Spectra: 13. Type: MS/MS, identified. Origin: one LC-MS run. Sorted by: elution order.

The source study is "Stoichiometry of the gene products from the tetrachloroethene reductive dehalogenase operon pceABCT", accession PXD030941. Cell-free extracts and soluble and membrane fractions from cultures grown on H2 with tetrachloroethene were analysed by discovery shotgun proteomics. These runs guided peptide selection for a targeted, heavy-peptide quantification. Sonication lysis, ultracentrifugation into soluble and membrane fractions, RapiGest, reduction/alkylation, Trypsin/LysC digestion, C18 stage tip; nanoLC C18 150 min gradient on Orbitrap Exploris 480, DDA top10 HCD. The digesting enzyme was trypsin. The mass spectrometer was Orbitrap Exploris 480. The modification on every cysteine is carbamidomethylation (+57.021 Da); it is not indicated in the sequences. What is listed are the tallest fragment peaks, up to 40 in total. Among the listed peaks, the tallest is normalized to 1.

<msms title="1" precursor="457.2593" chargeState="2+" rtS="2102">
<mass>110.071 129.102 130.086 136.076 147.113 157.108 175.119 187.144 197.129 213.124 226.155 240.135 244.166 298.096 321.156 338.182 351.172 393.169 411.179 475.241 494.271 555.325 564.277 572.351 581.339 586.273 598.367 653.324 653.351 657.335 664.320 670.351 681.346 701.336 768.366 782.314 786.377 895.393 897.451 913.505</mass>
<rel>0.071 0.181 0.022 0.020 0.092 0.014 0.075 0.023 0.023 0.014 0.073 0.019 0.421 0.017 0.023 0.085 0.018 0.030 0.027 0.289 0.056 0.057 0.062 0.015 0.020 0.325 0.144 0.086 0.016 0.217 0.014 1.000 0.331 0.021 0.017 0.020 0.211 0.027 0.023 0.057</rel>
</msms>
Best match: RGLVEDPK
Probability correct: 90%
Close rivals: none in contention
Mass error: +1.3 ppm | Share of listed intensity explained: 47% | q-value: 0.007 | Stretches of unproven order: R1-E5
Matched peaks:
129.102 → y1-H2O
130.086 → y1-NH3
147.113 → y1
226.155 → y2-H2O
244.166 → y2
555.325 → b5
653.324 → b6-NH3
670.351 → b6
913.505 → prec

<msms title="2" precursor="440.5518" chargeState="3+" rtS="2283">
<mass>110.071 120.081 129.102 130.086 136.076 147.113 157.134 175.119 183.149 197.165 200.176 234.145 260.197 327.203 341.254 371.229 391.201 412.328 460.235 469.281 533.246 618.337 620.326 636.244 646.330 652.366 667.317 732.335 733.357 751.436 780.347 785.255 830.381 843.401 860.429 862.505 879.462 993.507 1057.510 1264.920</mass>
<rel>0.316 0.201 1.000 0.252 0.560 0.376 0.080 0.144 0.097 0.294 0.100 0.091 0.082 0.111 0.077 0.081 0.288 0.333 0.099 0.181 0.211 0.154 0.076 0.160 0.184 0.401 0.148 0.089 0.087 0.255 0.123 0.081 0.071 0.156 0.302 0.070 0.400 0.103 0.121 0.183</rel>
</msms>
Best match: VYGGQSSHIPM(ox)K
Probability correct: 90%
Close rivals: none in contention
Mass error: -0.3 ppm | Share of listed intensity explained: 43% | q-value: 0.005 | Stretches of unproven order: V1-Y2, G3-I9, P10-M11
Matched peaks:
110.071 → imm H
129.102 → y1-H2O
130.086 → y1-NH3
136.076 → imm Y
147.113 → y1
327.203 → y3-CH4SO
391.201 → y3
879.462 → y8-CH4SO
993.507 → y10-CH4SO
1057.510 → y10

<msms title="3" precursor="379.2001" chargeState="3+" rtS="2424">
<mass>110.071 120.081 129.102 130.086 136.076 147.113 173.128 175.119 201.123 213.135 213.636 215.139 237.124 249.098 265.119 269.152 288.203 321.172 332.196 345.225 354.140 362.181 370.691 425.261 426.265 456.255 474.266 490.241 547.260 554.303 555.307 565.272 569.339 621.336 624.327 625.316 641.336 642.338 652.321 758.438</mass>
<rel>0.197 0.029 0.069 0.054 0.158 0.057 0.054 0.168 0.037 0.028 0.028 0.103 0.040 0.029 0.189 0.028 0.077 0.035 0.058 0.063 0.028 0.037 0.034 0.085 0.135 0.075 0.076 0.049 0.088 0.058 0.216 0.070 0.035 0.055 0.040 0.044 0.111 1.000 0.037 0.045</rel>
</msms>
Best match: EIHGAGPEGLR
Probability correct: 99%
Close rivals: none in contention
Mass error: +0.3 ppm | Share of listed intensity explained: 26% | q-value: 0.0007 | Stretches of unproven order: E1-G6
Matched peaks:
110.071 → imm H
175.119 → y1
215.139 → a2
288.203 → y2
345.225 → y3
362.181 → b3-H2O
456.255 → y4-H2O
474.266 → y4
490.241 → b5-H2O
547.260 → b6-H2O
565.272 → b6

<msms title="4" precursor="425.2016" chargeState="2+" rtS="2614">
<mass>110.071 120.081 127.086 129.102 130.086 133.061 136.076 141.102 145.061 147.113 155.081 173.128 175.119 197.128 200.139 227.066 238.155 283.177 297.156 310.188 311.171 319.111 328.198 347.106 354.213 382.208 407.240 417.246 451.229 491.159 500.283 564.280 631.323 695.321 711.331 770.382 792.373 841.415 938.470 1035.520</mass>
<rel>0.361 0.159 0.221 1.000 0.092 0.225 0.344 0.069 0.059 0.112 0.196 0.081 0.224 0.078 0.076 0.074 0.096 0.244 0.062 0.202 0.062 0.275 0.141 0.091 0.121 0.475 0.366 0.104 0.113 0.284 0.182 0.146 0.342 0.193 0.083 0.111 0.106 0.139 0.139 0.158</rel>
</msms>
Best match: GPMM(ox)LER
Probability correct: 98%
Close rivals: none in contention
Mass error: +0.2 ppm | Share of listed intensity explained: 23% | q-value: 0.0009 | Stretches of unproven order: L5-E6
Matched peaks:
127.086 → a2
155.081 → b2
175.119 → y1
417.246 → y3
500.283 → y4-CH4SO
564.280 → y4
631.323 → y5-CH4SO
695.321 → y5
792.373 → y6

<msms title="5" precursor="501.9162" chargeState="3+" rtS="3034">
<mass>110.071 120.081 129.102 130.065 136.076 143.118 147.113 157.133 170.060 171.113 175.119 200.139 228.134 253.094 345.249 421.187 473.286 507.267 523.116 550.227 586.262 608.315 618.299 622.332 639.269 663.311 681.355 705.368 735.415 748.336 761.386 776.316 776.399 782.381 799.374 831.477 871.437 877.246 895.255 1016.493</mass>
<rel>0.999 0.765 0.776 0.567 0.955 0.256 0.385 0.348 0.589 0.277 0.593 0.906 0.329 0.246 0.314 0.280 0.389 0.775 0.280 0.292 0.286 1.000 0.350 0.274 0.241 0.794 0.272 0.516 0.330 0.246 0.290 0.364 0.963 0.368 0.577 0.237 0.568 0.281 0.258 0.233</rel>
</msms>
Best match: GYIHDVGGPTANFR
Probability correct: 90%
Close rivals: none in contention
Mass error: +0.1 ppm | Share of listed intensity explained: 34% | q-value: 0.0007 | Stretches of unproven order: G1-D5, V6-G8, A11-F13
Matched peaks:
110.071 → imm H
120.081 → imm F
136.076 → imm Y
175.119 → y1
507.267 → y4
586.262 → b5
608.315 → y5
705.368 → y6
799.374 → b8

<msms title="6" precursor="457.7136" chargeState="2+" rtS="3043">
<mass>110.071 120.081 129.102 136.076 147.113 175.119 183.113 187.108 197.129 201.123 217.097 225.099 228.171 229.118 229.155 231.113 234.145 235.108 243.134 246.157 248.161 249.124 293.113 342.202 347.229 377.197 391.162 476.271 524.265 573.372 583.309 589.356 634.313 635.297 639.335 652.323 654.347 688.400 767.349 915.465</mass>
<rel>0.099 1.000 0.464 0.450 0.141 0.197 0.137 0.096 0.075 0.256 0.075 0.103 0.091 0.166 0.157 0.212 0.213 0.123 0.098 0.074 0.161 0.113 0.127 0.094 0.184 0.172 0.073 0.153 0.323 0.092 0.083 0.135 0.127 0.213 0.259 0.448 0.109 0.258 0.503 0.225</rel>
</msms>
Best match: FDQFMAR
Probability correct: 99%
Close rivals: none in contention
Mass error: +1.1 ppm | Share of listed intensity explained: 39% | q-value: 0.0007 | Stretches of unproven order: none
Matched peaks:
120.081 → imm F
175.119 → y1
235.108 → a2
246.157 → y2
377.197 → y3
391.162 → b3
524.265 → y4
635.297 → y5-NH3
652.323 → y5
767.349 → y6

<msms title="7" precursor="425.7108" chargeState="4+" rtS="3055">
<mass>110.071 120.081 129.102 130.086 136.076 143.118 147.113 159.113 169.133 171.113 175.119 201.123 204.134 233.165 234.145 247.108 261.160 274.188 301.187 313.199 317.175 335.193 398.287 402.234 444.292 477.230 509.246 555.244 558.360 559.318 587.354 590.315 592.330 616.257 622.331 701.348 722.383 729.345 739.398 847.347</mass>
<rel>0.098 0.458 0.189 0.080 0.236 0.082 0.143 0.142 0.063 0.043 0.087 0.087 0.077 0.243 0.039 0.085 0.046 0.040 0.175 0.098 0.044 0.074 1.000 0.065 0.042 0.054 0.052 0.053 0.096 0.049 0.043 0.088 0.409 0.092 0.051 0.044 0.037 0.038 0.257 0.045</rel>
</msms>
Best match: FHPHGDSSIYDAVVR
Probability correct: 90%
Close rivals: none in contention
Mass error: +1.6 ppm | Share of listed intensity explained: 22% | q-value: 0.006 | Stretches of unproven order: F1-I9, A12-V13
Matched peaks:
110.071 → imm H
120.081 → imm F
136.076 → imm Y
175.119 → y1
274.188 → y2
444.292 → y4
509.246 → b14^3+
559.318 → y5
722.383 → y6
847.347 → b8-H2O
Likely co-fragmented peptide: LM(ox)HSMLFTPGK (3+, m/z 426.55): y1 147.113, y2 204.134, y3 301.187, y4 402.234, b5 616.257, b6 729.345

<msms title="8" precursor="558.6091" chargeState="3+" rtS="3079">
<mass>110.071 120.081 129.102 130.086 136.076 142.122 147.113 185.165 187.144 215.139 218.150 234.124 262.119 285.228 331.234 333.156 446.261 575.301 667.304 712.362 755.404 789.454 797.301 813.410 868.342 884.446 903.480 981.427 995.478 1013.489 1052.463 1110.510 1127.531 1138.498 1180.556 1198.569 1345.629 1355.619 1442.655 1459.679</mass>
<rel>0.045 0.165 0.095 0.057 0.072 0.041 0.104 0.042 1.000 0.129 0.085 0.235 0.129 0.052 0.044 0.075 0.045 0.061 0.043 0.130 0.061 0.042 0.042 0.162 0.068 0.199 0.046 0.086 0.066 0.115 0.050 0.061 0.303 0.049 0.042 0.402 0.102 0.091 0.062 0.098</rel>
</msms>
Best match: TINFANEATHEDIAK
Probability correct: 99%
Close rivals: none in contention
Mass error: -0.1 ppm | Share of listed intensity explained: 84% | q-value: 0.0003 | Stretches of unproven order: T1-I2
Matched peaks:
110.071 → imm H
120.081 → imm F
129.102 → y1-H2O
130.086 → y1-NH3
147.113 → y1
187.144 → a2
215.139 → b2
218.150 → y2
234.124 → internal-NF-CO
262.119 → internal-NF
331.234 → y3
333.156 → internal-NFA
446.261 → y4
575.301 → y5
712.362 → y6
813.410 → y7
884.446 → y8
995.478 → y9-H2O
1013.489 → y9
1110.510 → y10-NH3
1127.531 → y10
1180.556 → y11-H2O
1198.569 → y11
1345.629 → y12
1442.655 → y13-NH3
1459.679 → y13

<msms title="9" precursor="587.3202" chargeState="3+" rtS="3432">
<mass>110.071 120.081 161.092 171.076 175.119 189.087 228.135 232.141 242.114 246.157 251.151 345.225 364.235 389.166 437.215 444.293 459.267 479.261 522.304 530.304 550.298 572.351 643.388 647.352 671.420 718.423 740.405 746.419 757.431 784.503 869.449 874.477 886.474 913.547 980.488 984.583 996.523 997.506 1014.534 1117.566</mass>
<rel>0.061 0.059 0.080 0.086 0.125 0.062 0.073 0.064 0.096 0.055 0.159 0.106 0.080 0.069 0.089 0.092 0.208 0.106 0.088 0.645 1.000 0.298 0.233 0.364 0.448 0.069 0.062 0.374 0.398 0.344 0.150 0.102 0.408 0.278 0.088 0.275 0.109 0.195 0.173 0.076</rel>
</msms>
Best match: IHLDAPVQENLANVAR
Probability correct: 99%
Close rivals: none in contention
Mass error: +0.6 ppm | Share of listed intensity explained: 70% | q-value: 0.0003 | Stretches of unproven order: I1-H2
Matched peaks:
110.071 → imm H
175.119 → y1
228.135 → internal-VQ
246.157 → y2
251.151 → b2
345.225 → y3
364.235 → b3
437.215 → internal-HLDA
459.267 → y4
479.261 → b4
522.304 → a5
530.304 → y5
550.298 → b5
643.388 → y6
647.352 → b6
718.423 → a7
740.405 → y7-NH3
746.419 → b7
757.431 → y7
869.449 → y8-NH3
874.477 → b8
886.474 → y8
996.523 → y9-H2O
997.506 → y9-NH3
1014.534 → y9
1117.566 → b10
Likely co-fragmented peptide: TSAELVQVIGR (2+, m/z 586.84): b2 189.087, y2 232.141, b4 389.166, y4 444.293, y5 572.351, y6 671.420, y7 784.503, y8 913.547, y9 984.583

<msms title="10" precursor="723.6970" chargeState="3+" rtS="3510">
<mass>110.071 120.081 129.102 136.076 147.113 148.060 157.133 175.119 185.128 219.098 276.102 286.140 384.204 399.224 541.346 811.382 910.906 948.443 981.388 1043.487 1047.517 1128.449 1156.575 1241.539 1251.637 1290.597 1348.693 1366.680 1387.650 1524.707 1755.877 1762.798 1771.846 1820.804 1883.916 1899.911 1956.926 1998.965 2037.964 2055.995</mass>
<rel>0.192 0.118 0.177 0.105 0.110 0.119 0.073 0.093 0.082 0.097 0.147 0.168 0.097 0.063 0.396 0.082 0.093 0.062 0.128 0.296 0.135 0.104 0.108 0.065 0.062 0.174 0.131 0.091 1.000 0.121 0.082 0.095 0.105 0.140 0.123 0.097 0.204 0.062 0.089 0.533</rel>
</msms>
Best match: GDIIVFHPPSSAHSSDDFIK
Probability correct: 90%
Close rivals: none in contention
Mass error: +7.1 ppm | Share of listed intensity explained: 44% | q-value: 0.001 | Stretches of unproven order: G1-I3, V5-F6, P9-A12, S14-D17, F18-I19
Matched peaks:
110.071 → imm H
120.081 → imm F
129.102 → y1-H2O
147.113 → y1
286.140 → b3
384.204 → internal-VFH
399.224 → b4
811.382 → y7
948.443 → y8
1047.517 → y19-H2O^2+
1290.597 → y12
1387.650 → y13
1524.707 → y14
1762.798 → b17
1883.916 → y17

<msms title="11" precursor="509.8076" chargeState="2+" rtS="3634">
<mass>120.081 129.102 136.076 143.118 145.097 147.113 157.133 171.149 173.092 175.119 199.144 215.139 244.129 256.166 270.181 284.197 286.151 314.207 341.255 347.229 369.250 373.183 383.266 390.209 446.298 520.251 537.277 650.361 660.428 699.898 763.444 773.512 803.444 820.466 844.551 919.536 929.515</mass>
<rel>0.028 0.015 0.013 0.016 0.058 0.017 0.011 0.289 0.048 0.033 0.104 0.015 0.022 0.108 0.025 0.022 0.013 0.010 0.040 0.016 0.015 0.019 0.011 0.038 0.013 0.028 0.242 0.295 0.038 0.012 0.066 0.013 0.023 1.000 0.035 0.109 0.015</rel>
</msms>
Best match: VVGLIFSQR
Probability correct: 99%
Close rivals: none in contention
Mass error: +3.5 ppm | Share of listed intensity explained: 87% | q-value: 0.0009 | Stretches of unproven order: S7-Q8
Matched peaks:
120.081 → imm F
171.149 → a2
175.119 → y1
199.144 → b2
256.166 → b3
270.181 → internal-VGL
284.197 → internal-GLI
286.151 → y2-NH3
341.255 → a4
369.250 → b4
373.183 → y3-NH3
383.266 → internal-VGLI
390.209 → y3
520.251 → y4-NH3
537.277 → y4
650.361 → y5
763.444 → y6
803.444 → y7-NH3
820.466 → y7
919.536 → y8

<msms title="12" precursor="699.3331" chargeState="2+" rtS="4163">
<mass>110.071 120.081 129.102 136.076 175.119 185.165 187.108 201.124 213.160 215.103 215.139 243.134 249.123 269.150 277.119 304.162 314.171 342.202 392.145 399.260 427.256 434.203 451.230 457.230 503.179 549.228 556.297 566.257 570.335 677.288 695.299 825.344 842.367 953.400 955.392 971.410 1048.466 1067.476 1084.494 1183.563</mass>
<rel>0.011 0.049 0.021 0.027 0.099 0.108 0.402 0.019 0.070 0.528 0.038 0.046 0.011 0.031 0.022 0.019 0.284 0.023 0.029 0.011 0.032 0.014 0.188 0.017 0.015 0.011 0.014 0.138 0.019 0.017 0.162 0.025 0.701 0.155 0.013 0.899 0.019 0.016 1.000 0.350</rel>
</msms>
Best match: DVVLEFEDFER
Probability correct: 99%
Close rivals: none in contention
Mass error: +0.4 ppm | Share of listed intensity explained: 97% | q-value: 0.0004 | Stretches of unproven order: D1-V2
Matched peaks:
120.081 → imm F
175.119 → y1
185.165 → internal-VL-CO
187.108 → a2
213.160 → internal-VL
215.103 → b2
215.139 → internal-LE-CO
243.134 → internal-LE
249.123 → internal-EF-CO
277.119 → internal-EF
304.162 → y2
314.171 → b3
342.202 → internal-VLE
392.145 → internal-FED
399.260 → a4
427.256 → b4
434.203 → y3-NH3
451.230 → y3
549.228 → y4-NH3
556.297 → b5
566.257 → y4
677.288 → y5-H2O
695.299 → y5
825.344 → y6-NH3
842.367 → y6
953.400 → y7-H2O
971.410 → y7
1067.476 → y8-NH3
1084.494 → y8
1183.563 → y9

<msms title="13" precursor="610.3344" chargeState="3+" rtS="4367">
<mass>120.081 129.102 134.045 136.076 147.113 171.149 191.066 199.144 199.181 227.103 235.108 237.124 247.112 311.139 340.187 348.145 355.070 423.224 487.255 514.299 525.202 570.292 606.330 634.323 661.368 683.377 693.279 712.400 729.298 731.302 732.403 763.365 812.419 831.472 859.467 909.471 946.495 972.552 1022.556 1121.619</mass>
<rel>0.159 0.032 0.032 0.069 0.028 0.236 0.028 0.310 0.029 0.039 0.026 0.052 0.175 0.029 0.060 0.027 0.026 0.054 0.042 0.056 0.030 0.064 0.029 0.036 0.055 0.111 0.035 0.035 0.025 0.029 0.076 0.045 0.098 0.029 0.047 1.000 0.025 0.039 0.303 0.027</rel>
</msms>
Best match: AQGTAVLIEDVAFPLER
Probability correct: 90%
Close rivals: none in contention
Mass error: +4.5 ppm | Share of listed intensity explained: 11% | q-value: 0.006 | Stretches of unproven order: A1-E9, P14-R17
Matched peaks:
120.081 → imm F
514.299 → y4
661.368 → y5
732.403 → y6
831.472 → y7
946.495 → y8
Likely co-fragmented peptide: VVLPELFFEK (2+, m/z 610.85): y1 147.113, b2 199.144, y3 423.224, y4 570.292, y5 683.377, y6 812.419, y7 909.471, y8 1022.556, y9 1121.619